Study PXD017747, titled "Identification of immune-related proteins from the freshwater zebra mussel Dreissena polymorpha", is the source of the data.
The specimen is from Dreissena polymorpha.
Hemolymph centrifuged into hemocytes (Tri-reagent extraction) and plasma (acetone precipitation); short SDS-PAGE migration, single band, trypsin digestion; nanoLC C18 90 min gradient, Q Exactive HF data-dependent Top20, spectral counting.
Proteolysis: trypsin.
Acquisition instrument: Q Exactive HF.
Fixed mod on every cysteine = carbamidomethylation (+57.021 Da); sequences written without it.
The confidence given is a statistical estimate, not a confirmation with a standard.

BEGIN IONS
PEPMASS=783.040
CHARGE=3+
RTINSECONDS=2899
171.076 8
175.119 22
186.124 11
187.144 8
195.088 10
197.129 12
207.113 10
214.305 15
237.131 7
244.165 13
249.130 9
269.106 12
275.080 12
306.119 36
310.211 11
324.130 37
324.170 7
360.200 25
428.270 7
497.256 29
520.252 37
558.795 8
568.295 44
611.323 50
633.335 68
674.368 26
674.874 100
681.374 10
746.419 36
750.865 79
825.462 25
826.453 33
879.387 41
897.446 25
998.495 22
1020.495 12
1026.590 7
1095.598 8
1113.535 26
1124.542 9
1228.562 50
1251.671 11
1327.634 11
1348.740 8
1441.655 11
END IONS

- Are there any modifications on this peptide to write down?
  The answer is no.

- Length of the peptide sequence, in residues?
  It has 21 residues.

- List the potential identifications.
  1) HGEPVIICNVDDTDTIAHANR (0.99)

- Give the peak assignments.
  633.335: b6
1228.562: y11
568.295: y5
324.130: b3
520.252: b5
306.119: b3-H2O
746.419: b7
497.256: y4
1113.535: y10
360.200: y3
897.446: y8
175.119: y1
998.495: y9
1020.495: b9
275.080: int. CN
197.129: int. PV
1327.634: y12
310.211: int. PVI
1441.655: y13
681.374: y6
195.088: b2
249.130: y4(2+)

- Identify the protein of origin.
  glutamine--fructose-6-phosphate transaminase (isomerizing) (DPMN_029945, A0A9D4RHL1), residues 596 to 616.

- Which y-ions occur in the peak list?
  y1, y3, y4, y5, y6, y8, y9, y10, y11, y12 and y13.

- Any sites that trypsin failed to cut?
  No.

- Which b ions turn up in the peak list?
  b2, b3, b5, b6, b7 and b9.